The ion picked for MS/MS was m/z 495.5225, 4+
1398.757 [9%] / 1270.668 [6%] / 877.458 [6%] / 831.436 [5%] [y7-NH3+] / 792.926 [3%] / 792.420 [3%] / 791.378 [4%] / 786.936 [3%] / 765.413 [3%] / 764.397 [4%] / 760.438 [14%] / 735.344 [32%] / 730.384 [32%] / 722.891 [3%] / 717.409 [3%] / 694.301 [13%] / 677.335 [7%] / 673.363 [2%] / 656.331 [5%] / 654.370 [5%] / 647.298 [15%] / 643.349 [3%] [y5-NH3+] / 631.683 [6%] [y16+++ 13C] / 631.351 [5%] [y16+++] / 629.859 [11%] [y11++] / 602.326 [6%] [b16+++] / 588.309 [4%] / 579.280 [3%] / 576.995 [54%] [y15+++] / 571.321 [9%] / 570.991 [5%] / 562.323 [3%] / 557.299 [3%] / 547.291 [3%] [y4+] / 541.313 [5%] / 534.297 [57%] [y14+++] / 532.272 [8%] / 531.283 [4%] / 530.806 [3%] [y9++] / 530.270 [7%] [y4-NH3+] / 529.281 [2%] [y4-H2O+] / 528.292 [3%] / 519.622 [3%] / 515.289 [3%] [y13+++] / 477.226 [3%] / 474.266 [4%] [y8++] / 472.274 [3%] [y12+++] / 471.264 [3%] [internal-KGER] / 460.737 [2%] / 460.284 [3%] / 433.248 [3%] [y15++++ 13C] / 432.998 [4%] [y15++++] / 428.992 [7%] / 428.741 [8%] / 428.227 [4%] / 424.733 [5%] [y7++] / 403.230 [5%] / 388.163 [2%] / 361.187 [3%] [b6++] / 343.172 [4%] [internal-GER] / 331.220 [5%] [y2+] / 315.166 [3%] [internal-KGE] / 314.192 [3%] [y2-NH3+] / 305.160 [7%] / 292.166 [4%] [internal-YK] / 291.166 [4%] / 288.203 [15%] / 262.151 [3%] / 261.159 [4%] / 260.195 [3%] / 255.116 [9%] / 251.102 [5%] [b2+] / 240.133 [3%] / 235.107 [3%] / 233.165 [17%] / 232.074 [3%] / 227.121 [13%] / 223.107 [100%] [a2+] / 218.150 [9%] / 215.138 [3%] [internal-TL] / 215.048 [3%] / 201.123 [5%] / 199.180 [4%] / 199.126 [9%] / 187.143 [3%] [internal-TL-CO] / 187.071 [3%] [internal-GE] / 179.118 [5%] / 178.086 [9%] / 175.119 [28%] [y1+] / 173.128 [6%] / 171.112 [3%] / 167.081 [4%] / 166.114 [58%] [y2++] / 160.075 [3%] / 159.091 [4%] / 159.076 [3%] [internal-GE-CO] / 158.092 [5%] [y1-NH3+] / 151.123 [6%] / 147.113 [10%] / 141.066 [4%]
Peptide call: SYKGERPTLVSTLTDRR - 0.99
Elemental formula: C84H143N27O28; Calculated mass: 1978.0596 Da; Intensity explained: 49%; Bonds covered: 12 of 16; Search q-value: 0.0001; From protein: [F-actin]-monooxygenase MICAL3 (Mical3, Q8CJ19); Position in protein: 695-711; Observed mass: 1978.061 Da; Residues the ladder does not order: P7-T8, S11-L13, T14-D15

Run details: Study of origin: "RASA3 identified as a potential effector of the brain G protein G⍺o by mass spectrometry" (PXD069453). Source organism: Mus musculus. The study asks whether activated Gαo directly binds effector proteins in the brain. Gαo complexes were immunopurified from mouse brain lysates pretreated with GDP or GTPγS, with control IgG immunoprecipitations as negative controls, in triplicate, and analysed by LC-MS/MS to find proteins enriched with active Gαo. The sample: material: whole brain lysate immunoprecipitate; treatment: anti-Gαo IP, GDP; dose: 100 µM nucleotide; extract: gel plug in-gel tryptic digest. Proteolysis was carried out with trypsin. The instrument used was Q Exactive Plus.